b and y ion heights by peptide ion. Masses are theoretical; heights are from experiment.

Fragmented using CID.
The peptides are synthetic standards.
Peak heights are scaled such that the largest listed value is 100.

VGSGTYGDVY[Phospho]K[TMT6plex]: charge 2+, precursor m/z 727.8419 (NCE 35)
301.151	3	b4
376.276	24	y1
402.198	9	b5
445.715	2	y5++
527.246	15	y6++
565.262	10	b6
577.770	7	y7++
606.281	13	y8++
619.305	86	y2
622.283	3	b7
649.797	18	y9++
678.308	36	y10++
718.374	81	y3
737.310	7	b8
833.401	33	y4
836.378	9	b9
890.422	100	y5
1053.486	45	y6
1079.408	5	b10
1154.533	4	y7
1298.587	5	y9

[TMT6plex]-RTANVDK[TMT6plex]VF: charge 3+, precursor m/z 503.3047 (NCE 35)
166.086	3	y1
244.163	3	b2++
265.155	4	y2
279.682	1	b3++
336.703	15	b4++
386.271	8	b1
443.751	100	b6++
475.779	2	y6++
558.356	2	b3
622.413	59	y3
671.914	6	b8++
672.399	7	b4
737.440	16	y4
836.508	4	y5
886.494	8	b6
1021.588	2	y7

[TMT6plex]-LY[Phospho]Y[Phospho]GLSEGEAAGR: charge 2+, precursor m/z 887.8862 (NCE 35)
303.178	10	y3
343.254	16	b1
345.164	3	y7++
374.215	27	y4
388.680	2	y8++
445.222	1	y9++
473.733	18	y10++
503.257	4	y5
560.279	61	y6
586.284	20	b2
595.248	7	y11++
689.321	25	y7
716.763	7	y12++
776.353	41	y8
829.314	100	b3
889.437	1	y9
946.459	20	y10
999.419	48	b5
1086.451	6	b6
1189.489	11	y11
1215.494	20	b7
1272.515	7	b8
1401.558	26	b9
1432.518	14	y12
1472.595	13	b10
1543.632	13	b11
1600.653	11	b12

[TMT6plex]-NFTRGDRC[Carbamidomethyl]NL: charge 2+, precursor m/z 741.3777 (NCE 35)
344.213	3	b1
406.175	1	y3
460.743	7	b6++
491.282	3	b2
538.794	14	b7++
562.277	64	y4
569.775	4	y9++
592.329	5	b3
618.809	9	b8++
675.830	100	b9++
677.304	33	y5
734.325	11	y6
748.430	4	b4
805.452	2	b5
920.479	69	b6

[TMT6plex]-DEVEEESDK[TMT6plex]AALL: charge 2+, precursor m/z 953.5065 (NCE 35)
345.197	10	b1
474.240	9	b2
573.308	6	b3
702.351	12	b4
744.518	34	y5
760.380	24	b9++
795.899	44	b10++
831.393	100	b5
859.545	3	y6
887.959	83	b12++
946.577	1	y7
960.436	5	b6
1047.468	2	b7
1075.620	6	y8
1162.495	35	b8
1204.662	8	y9
1333.705	6	y10
1432.773	4	y11
1561.816	10	y12

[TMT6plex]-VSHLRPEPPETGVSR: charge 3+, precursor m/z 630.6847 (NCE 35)
277.168	3	b3++
324.669	1	y6++
329.239	6	b1
373.196	3	y7++
411.761	32	b5++
416.271	6	b2
418.241	1	y4
421.722	15	y8++
460.287	8	b6++
486.243	1	y9++
519.289	25	y5
524.809	100	b7++
553.330	11	b3
573.335	6	b8++
612.820	11	y11++
621.861	8	b9++
648.331	3	y6
666.414	6	b4
669.362	1	y12++
686.383	42	b10++
736.907	1	b11++
737.892	6	y13++
745.384	4	y7
765.417	22	b12++
781.408	19	y14++
814.952	60	b13++
822.515	3	b5
842.437	72	y8
858.468	10	b14++
971.479	3	y9
1048.610	3	b7
1068.532	18	y10

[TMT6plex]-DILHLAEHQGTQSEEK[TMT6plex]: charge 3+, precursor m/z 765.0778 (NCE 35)
345.197	15	b1
354.716	13	b4++
376.276	25	y1
411.258	12	b5++
446.776	9	b6++
458.281	12	b2
504.264	3	y7++
505.318	25	y2
511.298	25	b7++
568.293	6	y8++
571.365	31	b3
579.827	51	b8++
634.361	24	y3
636.823	28	y9++
643.856	100	b9++
672.367	25	b10++
701.344	18	y10++
708.424	40	b4
721.393	54	y4
722.891	41	b11++
736.863	19	y11++
786.920	21	b12++
793.405	18	y12++
821.508	46	b5
830.436	7	b13++
849.452	21	y5
861.934	13	y13++
892.545	32	b6
894.958	12	b14++
918.476	7	y14++
950.499	25	y6
959.479	22	b15++
975.018	10	y15++
1007.521	91	y7
1021.588	54	b7
1135.579	24	y8
1158.647	15	b8
1272.638	7	y9
1286.705	1	b9
1401.681	1	y10
1472.718	1	y11

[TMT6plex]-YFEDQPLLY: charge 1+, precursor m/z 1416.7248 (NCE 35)
540.302	6	b2
669.345	12	b3
784.371	100	b4
912.430	78	b5
1009.483	11	b6
1024.499	1	y8
1122.567	53	b7
1235.651	96	b8

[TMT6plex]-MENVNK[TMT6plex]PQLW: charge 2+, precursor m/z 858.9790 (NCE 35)
361.211	6	b1
490.253	13	b2
543.293	8	y4
587.836	26	b6++
604.296	13	b3
614.356	1	y8++
636.363	4	b7++
678.877	1	y9++
700.392	91	b8++
703.365	12	b4
756.934	100	b9++
817.408	11	b5
900.550	8	y5
1014.593	15	y6
1113.662	5	y7
1174.665	27	b6
1227.705	10	y8
1356.747	8	y9

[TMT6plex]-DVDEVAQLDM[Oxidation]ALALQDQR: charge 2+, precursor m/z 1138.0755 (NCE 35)
345.197	5	b1
418.204	4	y3
444.266	5	b2
546.263	7	y4
559.292	63	b3
588.788	1	y10++
659.347	14	y5
688.335	31	b4
730.384	27	y6
787.404	36	b5
843.468	16	y7
858.441	31	b6
914.505	12	y8
916.446	1	y16++
986.499	35	b7
1061.541	63	y9
1099.583	27	b8
1176.568	16	y10
1214.610	100	b9
1289.652	17	y11
1361.646	7	b10
1417.710	13	y12
1432.683	8	b11
1488.748	28	y13
1545.767	18	b12
1587.816	12	y14
1616.804	15	b13
1716.859	33	y15
1729.888	15	b14
1831.885	5	y16
1857.947	6	b15
1930.954	7	y17
1972.974	41	b16

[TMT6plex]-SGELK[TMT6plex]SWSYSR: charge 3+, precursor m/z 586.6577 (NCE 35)
175.119	7	y1
262.151	2	y2
317.202	7	b1
374.224	5	b2
425.214	5	y3
487.308	54	b5++
503.266	40	b3
512.246	10	y4
530.824	37	b6++
571.811	17	y7++
616.350	8	b4
623.863	24	b7++
628.353	81	y8++
667.379	49	b8++
692.875	3	y9++
698.326	12	y5
721.385	33	y10++
748.911	27	b9++
785.358	24	y6
792.427	100	b10++

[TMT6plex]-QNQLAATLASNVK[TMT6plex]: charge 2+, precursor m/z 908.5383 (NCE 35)
358.229	55	b1
376.276	55	y1
472.272	23	b2
475.344	26	y2
589.387	26	y3
600.330	77	b3
676.419	72	y4
713.414	89	b4
729.927	4	y12++
747.456	87	y5
784.451	91	b5
855.489	79	b6
860.540	53	y6
956.536	49	b7
961.588	70	y7
1032.625	87	y8
1069.620	36	b8
1103.662	100	y9
1140.657	43	b9
1216.746	43	y10
1227.689	17	b10
1341.732	23	b11
1344.805	17	y11
1440.801	38	b12
1458.848	34	y12

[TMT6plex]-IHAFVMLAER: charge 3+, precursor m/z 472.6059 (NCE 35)
175.119	4	y1
240.660	17	b2++
276.179	30	b3++
304.162	5	y2
310.165	3	y5++
343.254	10	b1
349.713	100	b4++
359.699	9	y6++
375.199	37	y3
399.247	86	b5++
433.234	3	y7++
464.767	18	b6++
480.313	24	b2
488.283	50	y4
521.309	18	b7++
551.350	32	b3
556.828	7	b8++
619.323	88	y5
621.349	9	b9++
698.419	14	b4
718.392	50	y6
797.487	8	b5
865.460	9	y7
928.528	1	b6
936.497	2	y8

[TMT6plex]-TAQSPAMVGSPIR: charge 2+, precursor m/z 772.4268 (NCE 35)
288.203	1	y2
331.218	27	b1
385.256	9	y3
402.255	32	b2
472.288	8	y4
507.774	1	y10++
529.309	30	y5
530.314	70	b3
571.803	2	y11++
607.322	1	y12++
617.346	59	b4
628.378	20	y6
714.398	3	b5
759.418	10	y7
785.435	26	b6
830.455	6	y8
916.476	41	b7
927.508	100	y9
1014.540	76	y10
1015.544	67	b8
1072.566	20	b9
1142.599	43	y11
1159.598	40	b10
1213.636	61	y12
1256.651	2	b11
1369.735	21	b12